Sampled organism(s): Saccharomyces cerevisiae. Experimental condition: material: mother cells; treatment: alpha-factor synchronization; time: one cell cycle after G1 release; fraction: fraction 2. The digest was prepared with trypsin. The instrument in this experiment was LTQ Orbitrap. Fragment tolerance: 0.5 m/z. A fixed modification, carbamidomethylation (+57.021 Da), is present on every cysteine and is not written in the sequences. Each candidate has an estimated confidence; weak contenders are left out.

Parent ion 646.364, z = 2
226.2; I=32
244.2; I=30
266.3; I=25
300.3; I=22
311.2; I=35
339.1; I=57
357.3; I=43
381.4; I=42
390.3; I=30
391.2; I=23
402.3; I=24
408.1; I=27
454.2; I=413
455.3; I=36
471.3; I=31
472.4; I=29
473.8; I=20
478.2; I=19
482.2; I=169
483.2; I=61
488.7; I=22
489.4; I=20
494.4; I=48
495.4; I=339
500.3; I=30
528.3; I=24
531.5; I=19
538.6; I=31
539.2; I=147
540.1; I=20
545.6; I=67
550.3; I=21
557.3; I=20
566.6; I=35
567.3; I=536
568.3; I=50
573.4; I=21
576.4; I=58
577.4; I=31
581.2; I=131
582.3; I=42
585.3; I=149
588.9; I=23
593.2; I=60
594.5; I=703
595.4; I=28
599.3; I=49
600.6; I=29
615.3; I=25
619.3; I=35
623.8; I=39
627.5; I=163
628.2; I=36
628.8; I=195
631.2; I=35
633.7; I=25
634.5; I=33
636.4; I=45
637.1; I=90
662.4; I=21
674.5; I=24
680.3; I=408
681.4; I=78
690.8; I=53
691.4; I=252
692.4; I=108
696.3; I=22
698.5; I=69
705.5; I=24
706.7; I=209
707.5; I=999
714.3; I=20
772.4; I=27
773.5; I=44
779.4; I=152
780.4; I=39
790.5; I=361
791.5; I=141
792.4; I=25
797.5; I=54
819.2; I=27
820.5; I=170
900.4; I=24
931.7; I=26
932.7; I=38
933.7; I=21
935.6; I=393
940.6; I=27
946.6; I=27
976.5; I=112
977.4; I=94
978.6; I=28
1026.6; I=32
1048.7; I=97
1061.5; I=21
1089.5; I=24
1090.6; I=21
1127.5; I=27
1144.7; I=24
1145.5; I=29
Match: ENIDIIVNDLK[Label:13C(6)]
Confidence: 0.99
Close rivals: none found
Calculated monoisotopic mass: 1290.7127 Da
Share of listed intensity explained: 49%
Backbone bonds with an ion: 8 of 10
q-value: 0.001
Taxon: Saccharomyces cerevisiae
Stretches of unproven order: E1-N2, L10-K11
Ion assignments: 266.3 y2 | 381.4 y3 | 495.4 y4 | 594.5 y5 | 707.5 y6 | 820.5 y7 | 935.6 y8 | 1048.7 y9 | 244.2 b2 | 357.3 b3 | 585.3 b5 | 698.5 b6 | 797.5 b7 | 1026.6 b9 | 478.2 y4-NH3 | 576.4 y5-H2O | 1144.7 y10-H2O | 339.1 b3-H2O | 454.2 b4-H2O | 567.3 b5-H2O | 779.4 b7-H2O | 595.4 y5 iso1